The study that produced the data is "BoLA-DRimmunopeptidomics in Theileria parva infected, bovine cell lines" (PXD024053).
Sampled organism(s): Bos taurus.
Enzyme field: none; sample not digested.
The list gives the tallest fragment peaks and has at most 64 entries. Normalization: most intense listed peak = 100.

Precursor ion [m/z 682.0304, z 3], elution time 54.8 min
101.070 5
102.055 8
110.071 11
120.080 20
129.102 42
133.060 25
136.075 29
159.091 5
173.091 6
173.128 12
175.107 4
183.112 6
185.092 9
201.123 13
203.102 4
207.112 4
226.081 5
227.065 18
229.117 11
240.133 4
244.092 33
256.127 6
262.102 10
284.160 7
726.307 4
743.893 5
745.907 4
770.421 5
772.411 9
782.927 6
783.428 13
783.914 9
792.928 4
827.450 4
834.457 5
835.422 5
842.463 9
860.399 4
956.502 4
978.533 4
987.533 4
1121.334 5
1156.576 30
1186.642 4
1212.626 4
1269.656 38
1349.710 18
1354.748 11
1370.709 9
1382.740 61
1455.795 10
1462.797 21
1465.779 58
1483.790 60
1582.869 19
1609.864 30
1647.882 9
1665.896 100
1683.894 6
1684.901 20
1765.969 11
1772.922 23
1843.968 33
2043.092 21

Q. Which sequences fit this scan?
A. LDQKMRPATDILTVTVEN (confident, 99%)

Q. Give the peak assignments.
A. 133.060 is y1, 262.102 is y2, 229.117 is b2, 772.411 is b6, 1156.576 is b10, 1269.656 is b11, 1382.740 is b12, 1483.790 is b13, 1582.869 is b14, 1683.894 is b15, 842.463 is b15²⁺, 956.502 is b17²⁺, 244.092 is y2-H2O, 1465.779 is b13-H2O, 782.927 is b14-H2O²⁺, 1665.896 is b15-H2O, 201.123 is a2, 1354.748 is a12, 1455.795 is a13, 173.091 is AT internal, 101.070 is Q immonium, 102.055 is E immonium

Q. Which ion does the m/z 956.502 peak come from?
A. m/z: 956.502 | Ion: b17²⁺ | Description: the first 17 residues (LDQKMRPATDILTVTVE), charge 2+

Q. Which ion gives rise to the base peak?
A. Peak m/z 1665.896 -> b15-H2O: the first 15 residues (LDQKMRPATDILTVT), charge 1+ after loss of water.